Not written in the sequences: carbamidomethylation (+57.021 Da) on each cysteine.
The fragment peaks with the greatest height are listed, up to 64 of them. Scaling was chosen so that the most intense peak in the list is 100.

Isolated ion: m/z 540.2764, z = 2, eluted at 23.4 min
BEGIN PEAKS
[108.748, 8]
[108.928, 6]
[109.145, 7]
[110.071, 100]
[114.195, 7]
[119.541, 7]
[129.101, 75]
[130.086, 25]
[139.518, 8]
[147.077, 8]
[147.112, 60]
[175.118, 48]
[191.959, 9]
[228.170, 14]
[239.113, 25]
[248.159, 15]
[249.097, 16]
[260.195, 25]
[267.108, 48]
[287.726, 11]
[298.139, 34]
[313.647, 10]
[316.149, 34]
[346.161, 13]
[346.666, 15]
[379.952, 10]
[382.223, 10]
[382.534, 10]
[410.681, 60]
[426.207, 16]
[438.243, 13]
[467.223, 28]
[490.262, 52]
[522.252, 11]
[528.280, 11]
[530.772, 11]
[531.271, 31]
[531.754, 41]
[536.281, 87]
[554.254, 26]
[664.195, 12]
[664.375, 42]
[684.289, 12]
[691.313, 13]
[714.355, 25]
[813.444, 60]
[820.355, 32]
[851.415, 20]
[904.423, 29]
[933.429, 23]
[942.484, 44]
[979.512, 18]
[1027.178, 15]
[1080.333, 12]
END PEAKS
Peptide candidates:
- HESLSHELK (prob. 99%)
Formula: C46H74N14O16
Calculated monoisotopic mass: 1078.5407 Da
Source protein: Retinol dehydrogenase 10 (RDH10, Q8IZV5)
Residues: 221-229
Specificity: one end was not made by the enzyme
Residues whose order the peaks leave open: S3-L4
Matched peaks:
110.071 imm. H
129.101 y1-H2O
130.086 y1-NH3
147.112 y1
239.113 a2
249.097 b2-H2O
260.195 y2
267.108 b2
346.161 b6++
410.681 b7++
467.223 b4
531.271 precursor-H2O++
554.254 b5
691.313 b6
813.444 y7
820.355 b7
942.484 y8

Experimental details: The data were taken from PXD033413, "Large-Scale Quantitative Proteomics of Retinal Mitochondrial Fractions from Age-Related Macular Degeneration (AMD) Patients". The sample was obtained from Homo sapiens. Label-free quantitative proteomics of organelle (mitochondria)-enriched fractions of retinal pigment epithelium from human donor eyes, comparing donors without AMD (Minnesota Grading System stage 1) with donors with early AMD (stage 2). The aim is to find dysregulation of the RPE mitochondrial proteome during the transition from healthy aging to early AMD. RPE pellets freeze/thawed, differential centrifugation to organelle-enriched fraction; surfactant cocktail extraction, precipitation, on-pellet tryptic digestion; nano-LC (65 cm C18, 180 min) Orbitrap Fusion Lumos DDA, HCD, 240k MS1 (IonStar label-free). Conditions of this sample: material: retinal pigment epithelium, organelle-enriched fraction; clinical group: early AMD (Minnesota Grading System stage 2). The peptides come from proteins digested with trypsin. Instrument used: Orbitrap Fusion Lumos.